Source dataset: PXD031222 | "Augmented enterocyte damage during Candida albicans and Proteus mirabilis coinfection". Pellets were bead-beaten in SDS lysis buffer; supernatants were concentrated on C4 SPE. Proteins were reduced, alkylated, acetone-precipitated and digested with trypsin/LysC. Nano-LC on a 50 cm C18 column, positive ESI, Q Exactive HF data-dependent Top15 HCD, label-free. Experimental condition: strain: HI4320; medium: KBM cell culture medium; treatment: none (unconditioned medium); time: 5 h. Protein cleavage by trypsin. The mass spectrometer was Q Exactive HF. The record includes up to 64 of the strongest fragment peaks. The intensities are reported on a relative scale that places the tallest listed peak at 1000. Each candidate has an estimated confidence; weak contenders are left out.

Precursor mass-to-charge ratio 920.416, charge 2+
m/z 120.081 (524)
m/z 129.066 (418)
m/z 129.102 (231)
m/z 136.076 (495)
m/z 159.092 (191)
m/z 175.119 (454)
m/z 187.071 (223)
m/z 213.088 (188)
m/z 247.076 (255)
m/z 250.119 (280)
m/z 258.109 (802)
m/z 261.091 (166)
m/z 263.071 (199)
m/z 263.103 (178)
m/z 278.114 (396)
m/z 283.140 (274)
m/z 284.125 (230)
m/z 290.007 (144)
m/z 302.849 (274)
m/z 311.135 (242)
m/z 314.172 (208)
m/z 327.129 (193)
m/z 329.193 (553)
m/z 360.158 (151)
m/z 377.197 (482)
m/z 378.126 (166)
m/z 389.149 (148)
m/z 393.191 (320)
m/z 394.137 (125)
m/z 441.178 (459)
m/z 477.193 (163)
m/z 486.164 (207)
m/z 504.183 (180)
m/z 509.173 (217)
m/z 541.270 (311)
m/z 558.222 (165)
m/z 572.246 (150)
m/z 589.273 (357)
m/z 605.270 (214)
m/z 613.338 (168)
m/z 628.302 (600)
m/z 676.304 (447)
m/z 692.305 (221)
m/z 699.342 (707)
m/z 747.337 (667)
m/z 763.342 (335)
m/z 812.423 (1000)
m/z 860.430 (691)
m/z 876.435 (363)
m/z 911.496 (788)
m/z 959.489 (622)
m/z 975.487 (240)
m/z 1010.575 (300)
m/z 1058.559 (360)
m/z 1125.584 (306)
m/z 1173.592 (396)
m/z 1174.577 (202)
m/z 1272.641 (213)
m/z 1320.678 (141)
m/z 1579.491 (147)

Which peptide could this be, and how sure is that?
  AGEM(+15.99)DFDVVIASPDAMR (prob. 0.99)

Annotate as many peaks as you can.
Imm-F 120.081, b2 129.066, y1 175.119, b3 258.109, int PDA 284.125, int DVV 314.172, y3 377.197, int DFD 378.126, y5-NH3 572.246, y5 589.273, y6 676.304, y7 747.337, y8 860.430, y9 959.489, y10 1058.559, y11 1173.592, y12 1320.678